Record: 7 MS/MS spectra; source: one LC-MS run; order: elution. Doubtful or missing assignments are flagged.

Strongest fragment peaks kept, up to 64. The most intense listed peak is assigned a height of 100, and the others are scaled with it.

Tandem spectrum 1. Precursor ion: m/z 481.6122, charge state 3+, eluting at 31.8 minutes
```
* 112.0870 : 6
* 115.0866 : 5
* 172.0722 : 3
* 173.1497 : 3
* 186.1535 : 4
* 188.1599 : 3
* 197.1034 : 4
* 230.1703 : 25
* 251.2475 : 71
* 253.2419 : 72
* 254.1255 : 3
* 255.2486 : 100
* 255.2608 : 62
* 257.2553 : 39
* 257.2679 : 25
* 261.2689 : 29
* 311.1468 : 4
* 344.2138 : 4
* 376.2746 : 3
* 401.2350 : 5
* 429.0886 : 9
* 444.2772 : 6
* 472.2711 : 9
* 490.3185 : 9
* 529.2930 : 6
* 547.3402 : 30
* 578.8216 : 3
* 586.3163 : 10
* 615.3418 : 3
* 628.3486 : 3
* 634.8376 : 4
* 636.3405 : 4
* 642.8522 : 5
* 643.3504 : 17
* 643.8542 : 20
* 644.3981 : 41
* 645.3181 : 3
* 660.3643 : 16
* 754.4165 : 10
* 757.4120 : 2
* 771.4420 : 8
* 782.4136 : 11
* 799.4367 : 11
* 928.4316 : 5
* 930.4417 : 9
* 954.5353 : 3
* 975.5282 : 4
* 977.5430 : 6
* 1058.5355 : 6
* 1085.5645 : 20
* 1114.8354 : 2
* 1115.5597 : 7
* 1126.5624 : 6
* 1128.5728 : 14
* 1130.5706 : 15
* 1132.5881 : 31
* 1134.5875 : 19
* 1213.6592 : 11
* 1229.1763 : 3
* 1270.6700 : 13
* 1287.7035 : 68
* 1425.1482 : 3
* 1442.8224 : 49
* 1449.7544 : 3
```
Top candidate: (tmt)-GGGAGGGRPGGGK(tmt) 0.90
Organism: Cyprinodon variegatus
Residues whose order the peaks leave open: G7-R8
Explained peaks:
* 1442.8224 = p
* 644.3981 = y5
* 547.3402 = y4
* 230.1703 = tag ion
* 782.4136 = b8-NH3
* 799.4367 = b8
* 586.3163 = b6
* 472.2711 = b4
* 490.3185 = y3
* 771.4420 = a8
* 112.0870 = imm. R-NH3
* 444.2772 = a4
* 529.2930 = b5
* 401.2350 = b3
* 344.2138 = b2
* 376.2746 = y1
* 954.5353 = y9-NH3
* 578.8216 = y12++

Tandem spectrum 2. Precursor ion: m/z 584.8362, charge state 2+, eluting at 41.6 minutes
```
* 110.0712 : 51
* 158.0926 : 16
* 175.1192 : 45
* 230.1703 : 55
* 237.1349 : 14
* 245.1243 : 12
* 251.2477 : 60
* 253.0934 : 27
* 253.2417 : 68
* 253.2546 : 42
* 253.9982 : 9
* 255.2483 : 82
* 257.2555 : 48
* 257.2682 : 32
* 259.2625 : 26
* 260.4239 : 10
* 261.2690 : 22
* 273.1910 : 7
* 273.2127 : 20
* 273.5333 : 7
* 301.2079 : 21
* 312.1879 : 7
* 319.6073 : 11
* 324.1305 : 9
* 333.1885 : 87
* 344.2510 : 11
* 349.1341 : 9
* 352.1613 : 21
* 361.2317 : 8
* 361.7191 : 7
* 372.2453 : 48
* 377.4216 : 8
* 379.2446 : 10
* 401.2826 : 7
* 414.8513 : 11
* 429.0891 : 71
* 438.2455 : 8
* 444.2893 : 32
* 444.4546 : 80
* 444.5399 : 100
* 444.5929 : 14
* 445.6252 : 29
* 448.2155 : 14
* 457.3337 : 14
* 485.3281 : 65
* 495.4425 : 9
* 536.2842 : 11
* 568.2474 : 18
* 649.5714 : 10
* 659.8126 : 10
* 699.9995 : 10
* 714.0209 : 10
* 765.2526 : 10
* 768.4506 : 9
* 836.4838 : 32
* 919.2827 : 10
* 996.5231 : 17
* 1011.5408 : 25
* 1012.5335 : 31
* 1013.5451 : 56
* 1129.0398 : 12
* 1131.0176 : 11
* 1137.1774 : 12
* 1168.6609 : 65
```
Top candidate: (tmt)-AAIVHDASR 0.99
Organism: Cyprinodon variegatus
Residues whose order the peaks leave open: V4-H5, A7-S8
Explained peaks:
* 333.1885 = y3
* 485.3281 = b3
* 1168.6609 = p
* 230.1703 = tag ion
* 110.0712 = imm. H
* 372.2453 = b2
* 175.1192 = y1
* 836.4838 = b6
* 301.2079 = b1
* 352.1613 = VHD internal
* 273.2127 = a1
* 568.2474 = y5-NH3
* 158.0926 = y1-NH3
* 457.3337 = a3
* 448.2155 = y4
* 245.1243 = y2-NH3
* 344.2510 = a2
* 324.1305 = HDA internal
* 361.2317 = b5++

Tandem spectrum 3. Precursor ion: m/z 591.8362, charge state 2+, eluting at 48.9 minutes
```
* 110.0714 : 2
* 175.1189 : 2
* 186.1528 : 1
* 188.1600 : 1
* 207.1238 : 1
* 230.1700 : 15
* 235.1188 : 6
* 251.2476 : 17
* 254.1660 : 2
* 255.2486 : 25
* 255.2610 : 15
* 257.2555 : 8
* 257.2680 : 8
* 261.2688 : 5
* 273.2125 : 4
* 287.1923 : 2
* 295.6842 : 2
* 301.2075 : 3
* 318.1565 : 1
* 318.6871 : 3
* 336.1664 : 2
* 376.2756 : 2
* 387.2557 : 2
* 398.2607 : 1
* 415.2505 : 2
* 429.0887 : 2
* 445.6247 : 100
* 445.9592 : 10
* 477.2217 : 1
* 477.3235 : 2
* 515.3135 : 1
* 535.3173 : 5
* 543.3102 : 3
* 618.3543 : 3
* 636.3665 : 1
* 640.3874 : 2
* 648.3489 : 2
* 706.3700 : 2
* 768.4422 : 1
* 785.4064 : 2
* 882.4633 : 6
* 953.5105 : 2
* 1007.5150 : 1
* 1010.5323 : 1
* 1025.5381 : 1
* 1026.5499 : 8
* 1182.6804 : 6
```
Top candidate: (tmt)-APHTLQMR 0.90
Residues whose order the peaks leave open: L5-M7
Explained peaks:
* 230.1700 = tag ion
* 882.4633 = y7
* 535.3173 = b3
* 273.2125 = a1
* 301.2075 = b1
* 618.3543 = b4-H2O
* 318.6871 = b4++
* 175.1189 = y1
* 648.3489 = y5
* 110.0714 = imm. H
* 785.4064 = y6
* 636.3665 = b4
* 398.2607 = b2

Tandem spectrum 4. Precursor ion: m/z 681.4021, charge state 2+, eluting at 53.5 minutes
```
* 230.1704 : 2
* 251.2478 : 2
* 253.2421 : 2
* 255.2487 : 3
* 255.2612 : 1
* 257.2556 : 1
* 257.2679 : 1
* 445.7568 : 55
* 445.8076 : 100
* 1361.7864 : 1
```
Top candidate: (tmt)-IGQGYHTK(tmt) 0.60 or something else 0.40
Explained peaks:
* 230.1704 = tag ion
* 1361.7864 = p

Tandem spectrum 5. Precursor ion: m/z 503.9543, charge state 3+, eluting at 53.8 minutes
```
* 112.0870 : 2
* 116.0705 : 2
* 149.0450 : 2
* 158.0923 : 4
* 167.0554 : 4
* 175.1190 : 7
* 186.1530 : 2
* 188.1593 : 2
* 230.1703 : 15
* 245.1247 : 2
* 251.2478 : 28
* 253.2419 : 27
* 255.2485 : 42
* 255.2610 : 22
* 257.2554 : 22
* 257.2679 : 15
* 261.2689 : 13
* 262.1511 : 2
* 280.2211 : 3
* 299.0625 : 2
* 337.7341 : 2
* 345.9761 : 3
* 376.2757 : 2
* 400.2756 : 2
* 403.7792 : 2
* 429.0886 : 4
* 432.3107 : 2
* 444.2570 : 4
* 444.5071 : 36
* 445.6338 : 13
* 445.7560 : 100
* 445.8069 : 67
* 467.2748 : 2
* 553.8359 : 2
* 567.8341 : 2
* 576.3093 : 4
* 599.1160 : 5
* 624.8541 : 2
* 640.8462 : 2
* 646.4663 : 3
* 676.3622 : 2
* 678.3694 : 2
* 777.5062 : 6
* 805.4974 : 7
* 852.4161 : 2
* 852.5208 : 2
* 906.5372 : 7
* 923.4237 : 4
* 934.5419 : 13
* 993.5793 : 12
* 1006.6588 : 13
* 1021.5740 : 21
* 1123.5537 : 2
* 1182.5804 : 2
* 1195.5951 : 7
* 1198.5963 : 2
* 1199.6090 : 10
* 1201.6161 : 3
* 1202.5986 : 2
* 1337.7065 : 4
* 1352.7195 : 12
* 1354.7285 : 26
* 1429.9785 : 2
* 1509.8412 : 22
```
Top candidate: (tmt)-K(tmt)SMESINSR 0.90
Organism: Cyprinodon variegatus
Residues whose order the peaks leave open: none
Explained peaks:
* 1509.8412 = p
* 1021.5740 = b5
* 230.1703 = tag ion
* 934.5419 = b4
* 993.5793 = a5
* 175.1190 = y1
* 805.4974 = b3
* 777.5062 = a3
* 576.3093 = y5
* 158.0923 = y1-NH3
* 923.4237 = y8
* 646.4663 = a2
* 112.0870 = imm. R-NH3
* 337.7341 = b2++
* 245.1247 = y2-NH3
* 624.8541 = b7++
* 567.8341 = b6++
* 262.1511 = y2

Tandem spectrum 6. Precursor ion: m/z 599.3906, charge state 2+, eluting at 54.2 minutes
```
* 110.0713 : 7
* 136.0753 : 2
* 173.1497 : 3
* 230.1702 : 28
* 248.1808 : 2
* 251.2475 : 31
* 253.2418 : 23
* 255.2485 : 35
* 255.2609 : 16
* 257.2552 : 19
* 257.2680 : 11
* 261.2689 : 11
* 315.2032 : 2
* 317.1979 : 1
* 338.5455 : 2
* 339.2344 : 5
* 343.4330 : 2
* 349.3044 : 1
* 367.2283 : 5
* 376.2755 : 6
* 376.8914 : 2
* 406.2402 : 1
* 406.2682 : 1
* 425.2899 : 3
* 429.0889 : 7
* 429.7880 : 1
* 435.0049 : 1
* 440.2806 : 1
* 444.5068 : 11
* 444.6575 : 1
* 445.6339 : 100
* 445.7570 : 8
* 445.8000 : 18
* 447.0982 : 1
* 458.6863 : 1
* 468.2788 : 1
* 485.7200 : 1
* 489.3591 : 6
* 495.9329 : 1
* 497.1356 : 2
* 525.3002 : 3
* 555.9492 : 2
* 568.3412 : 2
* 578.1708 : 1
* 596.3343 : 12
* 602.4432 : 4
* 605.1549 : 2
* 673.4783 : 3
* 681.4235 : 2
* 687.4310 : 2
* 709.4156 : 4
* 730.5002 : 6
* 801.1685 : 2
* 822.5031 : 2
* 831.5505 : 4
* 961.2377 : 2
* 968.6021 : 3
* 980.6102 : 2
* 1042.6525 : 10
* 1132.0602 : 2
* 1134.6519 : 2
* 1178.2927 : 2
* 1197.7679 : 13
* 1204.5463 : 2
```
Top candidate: (tmt)-HTGAILK(tmt) 0.90
Residues whose order the peaks leave open: none
Explained peaks:
* 230.1702 = tag ion
* 1197.7679 = p
* 596.3343 = b4
* 110.0713 = imm. H
* 730.5002 = y5
* 376.2755 = y1
* 489.3591 = y2
* 339.2344 = a1
* 367.2283 = b1
* 831.5505 = y6
* 602.4432 = y3
* 709.4156 = b5
* 673.4783 = y4
* 525.3002 = b3
* 568.3412 = a4
* 822.5031 = b6
* 681.4235 = a5
* 440.2806 = a2
* 468.2788 = b2

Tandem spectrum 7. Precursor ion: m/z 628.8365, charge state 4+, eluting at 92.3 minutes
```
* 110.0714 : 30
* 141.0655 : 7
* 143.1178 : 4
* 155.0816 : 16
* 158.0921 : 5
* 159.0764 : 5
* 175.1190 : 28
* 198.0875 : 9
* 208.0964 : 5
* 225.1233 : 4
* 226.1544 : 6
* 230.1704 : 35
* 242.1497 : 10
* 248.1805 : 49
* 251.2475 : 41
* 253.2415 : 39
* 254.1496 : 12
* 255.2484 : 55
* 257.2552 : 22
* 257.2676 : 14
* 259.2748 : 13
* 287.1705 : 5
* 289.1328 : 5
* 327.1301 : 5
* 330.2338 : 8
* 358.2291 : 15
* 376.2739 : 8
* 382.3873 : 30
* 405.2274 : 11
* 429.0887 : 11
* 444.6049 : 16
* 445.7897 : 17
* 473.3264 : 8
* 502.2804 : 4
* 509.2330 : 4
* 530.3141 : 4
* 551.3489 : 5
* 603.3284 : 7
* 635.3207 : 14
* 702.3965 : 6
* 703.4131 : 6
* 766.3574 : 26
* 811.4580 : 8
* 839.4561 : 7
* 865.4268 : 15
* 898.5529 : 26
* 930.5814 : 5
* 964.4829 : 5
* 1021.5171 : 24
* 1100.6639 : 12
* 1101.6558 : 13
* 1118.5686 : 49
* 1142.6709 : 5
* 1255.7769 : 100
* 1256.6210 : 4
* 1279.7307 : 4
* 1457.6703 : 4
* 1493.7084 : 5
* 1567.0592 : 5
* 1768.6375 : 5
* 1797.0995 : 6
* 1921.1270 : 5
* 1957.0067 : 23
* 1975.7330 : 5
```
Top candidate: (tmt)-LQGTGVTANSVHPGVVMTEVMR 0.90
Organism: Cyprinodon variegatus
Residues whose order the peaks leave open: L1-H12, G14-V15, T18-E19, V20-M21
Explained peaks:
* 1118.5686 = y10
* 230.1704 = tag ion
* 110.0714 = imm. H
* 175.1190 = y1
* 766.3574 = y6
* 1021.5171 = y9
* 865.4268 = y7
* 635.3207 = y5
* 254.1496 = PGV internal
* 405.2274 = y3
* 289.1328 = y2-NH3
* 158.0921 = y1-NH3

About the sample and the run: Species of origin: Cyprinodon variegatus. Proteins were cut into peptides with trypsin. Instrument | LTQ Orbitrap Elite.